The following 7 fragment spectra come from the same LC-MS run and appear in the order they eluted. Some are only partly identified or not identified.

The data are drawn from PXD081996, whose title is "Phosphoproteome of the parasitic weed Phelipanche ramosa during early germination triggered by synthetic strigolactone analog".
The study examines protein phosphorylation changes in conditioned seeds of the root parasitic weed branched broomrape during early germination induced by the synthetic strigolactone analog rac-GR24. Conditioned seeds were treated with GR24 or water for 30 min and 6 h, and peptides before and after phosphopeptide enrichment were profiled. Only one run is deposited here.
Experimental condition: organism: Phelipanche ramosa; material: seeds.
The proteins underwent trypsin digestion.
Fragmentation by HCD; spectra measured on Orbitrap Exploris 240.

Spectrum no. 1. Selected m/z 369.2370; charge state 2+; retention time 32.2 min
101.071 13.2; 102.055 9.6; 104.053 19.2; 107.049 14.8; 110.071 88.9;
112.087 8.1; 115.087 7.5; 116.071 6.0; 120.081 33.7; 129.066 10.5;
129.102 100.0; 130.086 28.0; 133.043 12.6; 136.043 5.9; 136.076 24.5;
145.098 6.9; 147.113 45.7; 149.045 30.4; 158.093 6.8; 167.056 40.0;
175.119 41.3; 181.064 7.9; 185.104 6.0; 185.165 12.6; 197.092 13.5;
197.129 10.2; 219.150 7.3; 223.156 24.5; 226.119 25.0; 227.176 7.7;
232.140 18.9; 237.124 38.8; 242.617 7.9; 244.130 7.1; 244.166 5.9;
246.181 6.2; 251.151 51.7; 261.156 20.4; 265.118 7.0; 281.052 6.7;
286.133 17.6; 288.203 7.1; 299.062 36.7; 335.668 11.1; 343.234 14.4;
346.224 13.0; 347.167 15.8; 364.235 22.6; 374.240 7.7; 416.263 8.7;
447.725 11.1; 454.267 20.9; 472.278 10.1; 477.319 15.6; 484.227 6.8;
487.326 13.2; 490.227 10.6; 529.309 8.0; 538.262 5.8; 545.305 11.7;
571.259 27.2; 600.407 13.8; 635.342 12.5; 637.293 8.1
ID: HILGAVK 0.75
Peak labels:
Imm-H 110.071
y1-H2O 129.102
y1-NH3 130.086
y1 147.113
a2 223.156
y5++ 244.166
y2 246.181
b2 251.151
b3-H2O 346.224
b3 364.235
y4 374.240
y5 487.326
y6 600.407

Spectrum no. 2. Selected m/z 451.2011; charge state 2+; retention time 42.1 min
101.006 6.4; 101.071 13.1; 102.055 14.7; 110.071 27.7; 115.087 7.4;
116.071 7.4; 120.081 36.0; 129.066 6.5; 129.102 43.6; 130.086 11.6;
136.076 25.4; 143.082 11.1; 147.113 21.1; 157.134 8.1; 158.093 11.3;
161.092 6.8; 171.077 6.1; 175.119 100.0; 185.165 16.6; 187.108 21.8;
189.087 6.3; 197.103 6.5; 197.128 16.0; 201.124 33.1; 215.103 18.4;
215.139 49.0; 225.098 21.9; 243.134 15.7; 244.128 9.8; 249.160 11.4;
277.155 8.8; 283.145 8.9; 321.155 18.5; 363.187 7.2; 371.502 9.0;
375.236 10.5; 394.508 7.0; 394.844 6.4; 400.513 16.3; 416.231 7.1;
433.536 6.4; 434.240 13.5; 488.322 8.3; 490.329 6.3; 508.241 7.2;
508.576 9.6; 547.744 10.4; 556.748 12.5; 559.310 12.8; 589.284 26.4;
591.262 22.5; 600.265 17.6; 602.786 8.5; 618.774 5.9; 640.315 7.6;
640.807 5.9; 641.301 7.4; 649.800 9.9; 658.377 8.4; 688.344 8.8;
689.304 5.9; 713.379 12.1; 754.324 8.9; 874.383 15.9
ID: no peptide assigned

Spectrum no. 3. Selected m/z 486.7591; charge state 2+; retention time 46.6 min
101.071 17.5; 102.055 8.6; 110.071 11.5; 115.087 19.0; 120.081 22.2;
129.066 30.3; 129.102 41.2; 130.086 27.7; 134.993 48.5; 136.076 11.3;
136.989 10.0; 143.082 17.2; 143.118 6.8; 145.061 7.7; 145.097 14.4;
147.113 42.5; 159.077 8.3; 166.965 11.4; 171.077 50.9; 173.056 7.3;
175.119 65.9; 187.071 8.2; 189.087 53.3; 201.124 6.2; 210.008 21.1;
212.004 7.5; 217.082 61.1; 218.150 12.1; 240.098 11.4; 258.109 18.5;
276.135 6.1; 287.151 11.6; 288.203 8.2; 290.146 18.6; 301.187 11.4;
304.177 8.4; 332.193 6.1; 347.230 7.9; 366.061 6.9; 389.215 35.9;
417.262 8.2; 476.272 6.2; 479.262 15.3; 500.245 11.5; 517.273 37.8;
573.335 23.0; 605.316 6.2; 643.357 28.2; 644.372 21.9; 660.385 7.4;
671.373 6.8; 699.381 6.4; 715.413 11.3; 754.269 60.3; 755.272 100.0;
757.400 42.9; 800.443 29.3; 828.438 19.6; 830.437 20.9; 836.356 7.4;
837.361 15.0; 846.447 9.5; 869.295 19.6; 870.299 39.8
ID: AADAAGEVLR 0.90
Peak labels:
Imm-E 102.055
a2 115.087
b2 143.082
y1 175.119
b3-H2O 240.098
b3 258.109
y2 288.203
y5 573.335
y6 644.372
y7 715.413
y8 830.437

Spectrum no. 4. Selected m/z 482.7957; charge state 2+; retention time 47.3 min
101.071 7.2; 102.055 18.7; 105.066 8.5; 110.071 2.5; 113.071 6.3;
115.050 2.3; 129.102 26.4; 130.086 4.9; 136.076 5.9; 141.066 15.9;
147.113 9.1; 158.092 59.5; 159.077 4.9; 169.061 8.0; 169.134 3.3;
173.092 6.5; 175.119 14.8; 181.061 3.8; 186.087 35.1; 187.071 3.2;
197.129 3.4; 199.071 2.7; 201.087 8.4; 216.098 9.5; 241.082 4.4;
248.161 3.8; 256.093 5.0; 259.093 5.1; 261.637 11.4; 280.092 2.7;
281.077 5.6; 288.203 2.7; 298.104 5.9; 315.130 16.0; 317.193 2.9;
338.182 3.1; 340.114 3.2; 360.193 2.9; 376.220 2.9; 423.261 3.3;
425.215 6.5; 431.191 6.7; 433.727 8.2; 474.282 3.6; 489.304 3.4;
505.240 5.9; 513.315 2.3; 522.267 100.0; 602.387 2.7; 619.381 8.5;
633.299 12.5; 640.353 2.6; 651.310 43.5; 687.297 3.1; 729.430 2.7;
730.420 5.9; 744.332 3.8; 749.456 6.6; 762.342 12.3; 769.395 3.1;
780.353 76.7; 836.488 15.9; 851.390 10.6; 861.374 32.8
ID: KSFILQTK 0.90
Peak labels:
Imm-Q 101.071
y1-H2O 129.102
y1-NH3 130.086
y1 147.113
y2 248.161
y3 376.220
prec-NH3++ 474.282
y4 489.304
y5 602.387
y6 749.456
y7 836.488

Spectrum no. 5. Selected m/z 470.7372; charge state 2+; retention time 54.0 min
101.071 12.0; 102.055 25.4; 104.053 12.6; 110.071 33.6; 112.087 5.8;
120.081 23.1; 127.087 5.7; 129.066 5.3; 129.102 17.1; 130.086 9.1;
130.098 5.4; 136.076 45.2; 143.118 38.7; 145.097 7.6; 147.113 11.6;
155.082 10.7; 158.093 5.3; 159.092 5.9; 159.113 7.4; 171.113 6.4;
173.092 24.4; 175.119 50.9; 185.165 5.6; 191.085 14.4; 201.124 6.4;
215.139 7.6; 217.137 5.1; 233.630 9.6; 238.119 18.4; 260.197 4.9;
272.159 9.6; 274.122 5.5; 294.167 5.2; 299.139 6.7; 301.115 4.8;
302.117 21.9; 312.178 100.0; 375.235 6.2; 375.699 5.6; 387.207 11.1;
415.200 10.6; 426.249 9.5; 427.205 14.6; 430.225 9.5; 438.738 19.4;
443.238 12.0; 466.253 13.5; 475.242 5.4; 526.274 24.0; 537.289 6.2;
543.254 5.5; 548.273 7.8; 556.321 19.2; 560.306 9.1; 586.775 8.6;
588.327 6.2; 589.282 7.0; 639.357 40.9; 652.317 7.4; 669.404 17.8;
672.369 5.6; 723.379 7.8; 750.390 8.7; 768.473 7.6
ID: [+42.0106]-MQVLDHR 0.50 or [+42.0106]-MQLVDHR 0.05
Peak labels, assuming the first:
Imm-Q 101.071
Imm-M 104.053
Imm-H 110.071
Imm-R-NH3 112.087
y1-NH3 158.093
y1 175.119
a2 274.122
y2-H2O 294.167
b2 302.117
y2 312.178
y6-NH3++ 375.699
y3 427.205
y5 639.357
y6-NH3 750.390

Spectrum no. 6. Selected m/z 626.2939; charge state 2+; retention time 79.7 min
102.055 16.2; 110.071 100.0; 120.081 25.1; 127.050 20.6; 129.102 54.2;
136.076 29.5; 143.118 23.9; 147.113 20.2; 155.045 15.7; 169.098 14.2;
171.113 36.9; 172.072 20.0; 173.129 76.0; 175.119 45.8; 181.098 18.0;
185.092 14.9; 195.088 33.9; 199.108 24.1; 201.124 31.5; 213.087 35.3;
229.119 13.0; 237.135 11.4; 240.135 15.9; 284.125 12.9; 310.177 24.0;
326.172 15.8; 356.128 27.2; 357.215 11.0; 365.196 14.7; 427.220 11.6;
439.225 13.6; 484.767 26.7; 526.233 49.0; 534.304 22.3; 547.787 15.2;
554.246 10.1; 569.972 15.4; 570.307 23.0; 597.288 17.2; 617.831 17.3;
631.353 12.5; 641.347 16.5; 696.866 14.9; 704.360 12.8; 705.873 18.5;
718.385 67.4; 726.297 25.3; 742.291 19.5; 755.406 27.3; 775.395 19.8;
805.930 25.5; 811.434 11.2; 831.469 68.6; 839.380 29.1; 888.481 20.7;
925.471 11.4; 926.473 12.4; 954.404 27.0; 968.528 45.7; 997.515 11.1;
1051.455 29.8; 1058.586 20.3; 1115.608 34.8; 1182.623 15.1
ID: SLPDLGDEDYK 0.95
Peak labels:
Imm-E 102.055
y1-H2O 129.102
Imm-Y 136.076
y1 147.113
a2 173.129
b2 201.124
y2 310.177
internal LPD 326.172
y9++ 526.233
y4 554.246
y6 726.297
y7 839.380
y8 954.404
y9 1051.455

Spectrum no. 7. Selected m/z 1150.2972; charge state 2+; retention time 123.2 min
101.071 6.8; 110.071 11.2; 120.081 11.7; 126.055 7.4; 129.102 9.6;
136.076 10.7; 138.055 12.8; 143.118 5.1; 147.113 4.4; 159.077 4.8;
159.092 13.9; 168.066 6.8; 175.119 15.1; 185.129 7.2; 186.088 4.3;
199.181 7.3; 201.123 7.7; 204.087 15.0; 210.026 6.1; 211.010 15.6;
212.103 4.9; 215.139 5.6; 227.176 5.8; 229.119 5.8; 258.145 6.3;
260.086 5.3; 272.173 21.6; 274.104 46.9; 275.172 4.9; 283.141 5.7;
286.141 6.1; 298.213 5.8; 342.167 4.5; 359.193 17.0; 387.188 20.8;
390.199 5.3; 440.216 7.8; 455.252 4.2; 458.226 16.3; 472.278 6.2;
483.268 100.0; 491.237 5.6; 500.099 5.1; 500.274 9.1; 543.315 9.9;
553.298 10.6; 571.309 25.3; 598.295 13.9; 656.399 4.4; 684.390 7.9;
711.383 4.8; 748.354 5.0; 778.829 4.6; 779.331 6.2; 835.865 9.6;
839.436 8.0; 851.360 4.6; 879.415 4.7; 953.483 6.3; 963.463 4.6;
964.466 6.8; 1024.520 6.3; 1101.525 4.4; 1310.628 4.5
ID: unassigned